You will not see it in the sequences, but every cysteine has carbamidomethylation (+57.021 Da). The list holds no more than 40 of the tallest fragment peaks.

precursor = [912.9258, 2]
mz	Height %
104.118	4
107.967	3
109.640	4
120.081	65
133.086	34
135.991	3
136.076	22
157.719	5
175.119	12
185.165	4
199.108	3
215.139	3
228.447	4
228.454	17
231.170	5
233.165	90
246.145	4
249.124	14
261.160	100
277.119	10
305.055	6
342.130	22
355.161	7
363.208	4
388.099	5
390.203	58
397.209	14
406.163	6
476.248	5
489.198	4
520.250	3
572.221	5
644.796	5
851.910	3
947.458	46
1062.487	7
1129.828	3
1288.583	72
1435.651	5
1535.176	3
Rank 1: FLEFPEDPSTWSVDR, probability 0.99
Modifications: none | Formula: C84H117N19O27 | Calculated monoisotopic mass: 1823.8366 Da | Precursor error: +0.2 ppm | Matched intensity: 75% | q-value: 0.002 | Taxon: Mus musculus | Precursor neutral mass: 1823.837 Da | Order taken from the database: F1-L2, P5-D7, P8-S9, T10-W11, S12-D14
Marked peaks: imm(F) at 120.08; y1 at 175.12; a2 at 233.17; EF-CO internal at 249.12; b2 at 261.16; EF internal at 277.12; PED internal at 342.13; b3 at 390.20; y4 at 476.25; FPED internal at 489.20; y11 2+ at 644.80; y8 at 947.46; b9 at 1062.49; y11 at 1288.58; y12 at 1435.65

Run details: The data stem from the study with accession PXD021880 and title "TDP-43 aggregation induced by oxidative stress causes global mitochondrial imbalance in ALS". The sample is from Mus musculus. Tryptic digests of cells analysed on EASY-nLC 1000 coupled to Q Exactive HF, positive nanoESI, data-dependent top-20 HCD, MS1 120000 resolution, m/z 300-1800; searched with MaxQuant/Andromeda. The protease here was trypsin. For these measurements the instrument was Q Exactive HF. Where isotope peaks gave a fragment's charge, it was converted to its singly charged m/z.